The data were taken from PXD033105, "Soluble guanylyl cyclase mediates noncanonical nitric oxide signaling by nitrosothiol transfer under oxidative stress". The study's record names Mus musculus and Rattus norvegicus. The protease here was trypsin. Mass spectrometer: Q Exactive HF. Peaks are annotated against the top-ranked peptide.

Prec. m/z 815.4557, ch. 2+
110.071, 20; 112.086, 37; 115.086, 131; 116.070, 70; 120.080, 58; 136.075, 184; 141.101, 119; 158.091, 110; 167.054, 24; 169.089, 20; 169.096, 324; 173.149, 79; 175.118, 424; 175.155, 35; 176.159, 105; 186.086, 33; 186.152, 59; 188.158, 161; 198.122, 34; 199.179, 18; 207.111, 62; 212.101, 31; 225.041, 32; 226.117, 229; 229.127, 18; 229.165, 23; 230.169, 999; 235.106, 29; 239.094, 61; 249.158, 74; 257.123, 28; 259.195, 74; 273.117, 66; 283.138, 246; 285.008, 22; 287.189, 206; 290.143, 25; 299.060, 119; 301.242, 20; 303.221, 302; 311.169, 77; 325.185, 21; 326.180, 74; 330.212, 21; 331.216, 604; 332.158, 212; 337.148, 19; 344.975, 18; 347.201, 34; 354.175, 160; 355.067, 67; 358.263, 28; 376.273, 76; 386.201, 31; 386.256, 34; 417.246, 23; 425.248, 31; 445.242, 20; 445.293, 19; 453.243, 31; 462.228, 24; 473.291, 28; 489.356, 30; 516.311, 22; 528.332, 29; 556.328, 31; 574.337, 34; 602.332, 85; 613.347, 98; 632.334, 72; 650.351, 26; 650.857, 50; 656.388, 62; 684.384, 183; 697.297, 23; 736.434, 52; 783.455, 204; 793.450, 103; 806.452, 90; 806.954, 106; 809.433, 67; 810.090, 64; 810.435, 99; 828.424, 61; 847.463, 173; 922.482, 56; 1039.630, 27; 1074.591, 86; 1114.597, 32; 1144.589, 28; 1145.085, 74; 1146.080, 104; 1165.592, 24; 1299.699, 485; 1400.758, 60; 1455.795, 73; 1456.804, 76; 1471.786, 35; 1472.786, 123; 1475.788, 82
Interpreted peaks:
ion	m/z
y1 +R	175.118
y2 +D	290.143
y4 +LL	516.311
y7 +PAY	847.463
y10 +GAV	1074.591
y12 +PQ	1299.699
y12++	650.351
b1 +(+229.16)-T	331.216
b3 +PQ	556.328
b4 +G	613.347
b5 +A	684.384
b6 +V	783.455
b9 +PAY	1114.597
b12 +LLD	1455.795
y1-NH3	158.091
y2-NH3	273.117
y3-NH3	386.201
a1	303.221
a3	528.332
a5	656.388
parent-H2O++	806.452
internal-QGA	257.123
internal-PQG	283.138
internal-GAVP	325.185
internal-PAY	332.158
internal-PQGA	354.175
internal-PAYL	445.242
internal-PQGAV	453.243
Imm-R-NH3	112.086
Imm-Y	136.075
tag ion	230.169
parent-H2O++ iso1	806.954
b12 iso1	1456.804
Leading candidate: (+229.16)-TPQGAVPAYLLDR, probability 0.99
Mods: a TMT 6/10/11-plex tag on the N-terminus
Elemental formula: C71[13C]4H121N18[15N]O21
Calculated monoisotopic mass: 1628.9089 Da
Precursor error: -7.4 ppm
Backbone bonds with an ion: 8 of 12
Precursor neutral mass: 1628.897 Da
Residues the ladder does not order: P2-Q3, P7-Y9